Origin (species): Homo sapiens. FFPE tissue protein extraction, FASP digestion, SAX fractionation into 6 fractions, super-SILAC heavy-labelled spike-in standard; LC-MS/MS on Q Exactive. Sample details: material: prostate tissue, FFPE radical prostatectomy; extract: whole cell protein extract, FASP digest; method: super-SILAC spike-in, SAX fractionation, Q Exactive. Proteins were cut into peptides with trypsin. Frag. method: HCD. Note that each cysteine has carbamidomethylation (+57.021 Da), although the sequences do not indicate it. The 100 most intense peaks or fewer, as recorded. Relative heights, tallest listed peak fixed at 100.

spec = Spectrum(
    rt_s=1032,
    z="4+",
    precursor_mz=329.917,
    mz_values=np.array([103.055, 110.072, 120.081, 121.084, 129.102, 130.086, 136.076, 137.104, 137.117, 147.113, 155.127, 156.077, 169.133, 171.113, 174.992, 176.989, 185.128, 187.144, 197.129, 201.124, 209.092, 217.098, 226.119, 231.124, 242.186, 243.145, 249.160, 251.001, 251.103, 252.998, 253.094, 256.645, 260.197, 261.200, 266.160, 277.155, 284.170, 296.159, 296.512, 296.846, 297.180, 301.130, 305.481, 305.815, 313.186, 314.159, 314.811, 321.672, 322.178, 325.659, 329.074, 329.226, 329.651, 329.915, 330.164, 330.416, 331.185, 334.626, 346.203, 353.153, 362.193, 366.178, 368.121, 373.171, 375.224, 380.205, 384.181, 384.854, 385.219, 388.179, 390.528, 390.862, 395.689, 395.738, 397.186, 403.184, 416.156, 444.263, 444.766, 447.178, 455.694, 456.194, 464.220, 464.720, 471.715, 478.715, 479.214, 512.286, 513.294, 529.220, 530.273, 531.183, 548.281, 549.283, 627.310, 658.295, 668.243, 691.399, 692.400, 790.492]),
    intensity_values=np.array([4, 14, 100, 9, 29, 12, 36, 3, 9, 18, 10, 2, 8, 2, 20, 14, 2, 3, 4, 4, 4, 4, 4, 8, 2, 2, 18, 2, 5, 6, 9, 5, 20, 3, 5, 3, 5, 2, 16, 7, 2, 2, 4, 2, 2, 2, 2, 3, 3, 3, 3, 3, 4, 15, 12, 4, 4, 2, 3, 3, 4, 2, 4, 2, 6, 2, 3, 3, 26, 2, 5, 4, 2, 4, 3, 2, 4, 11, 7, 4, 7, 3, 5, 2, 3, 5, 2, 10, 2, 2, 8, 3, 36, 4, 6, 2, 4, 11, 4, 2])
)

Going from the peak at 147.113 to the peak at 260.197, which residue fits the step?
The spacing comes out at 113.084. That corresponds to leucine or isoleucine (L/I), residue mass 113.084.

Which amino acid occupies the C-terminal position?
Lysine (K)

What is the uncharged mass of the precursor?
From (m/z − 1.00728) × 4 we get 1315.639 Da.

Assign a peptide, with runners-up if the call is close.
FNKHYN[Deamidated]HDLK 99%

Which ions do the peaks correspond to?
H immonium = 110.072; F immonium = 120.081; F immonium 13C = 121.084; y1-H2O = 129.102; y1-NH3 = 130.086; Y immonium = 136.076; y1 = 147.113; y2-H2O = 242.186; y4++ = 256.645; y2 = 260.197; y2 13C = 261.200; y5++ = 314.159; b7+++ = 314.811; p-NH3++++ = 325.659; p++++ = 329.915; p++++ 13C = 330.164; p++++ 13C2 = 330.416; b8+++ = 353.153; internal-HDL = 366.178; internal-N[Deamidated]HD = 368.121; y3 = 375.224; internal-NKH = 380.205; y9+++ = 390.528; y9+++ 13C = 390.862; y6++ = 395.689; b6++ = 403.184; internal-HYN[Deamidated] = 416.156; y7++ = 464.220; y7++ 13C = 464.720; b7++ = 471.715; y4 = 512.286; internal-YN[Deamidated]HD = 531.183; y5 = 627.310

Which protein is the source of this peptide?
Fibroleukin (FGL2, Q14314), residues 345 to 354.

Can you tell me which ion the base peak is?
The peak at m/z 120.081 is the ion F immonium, which here means the immonium ion of phenylalanine.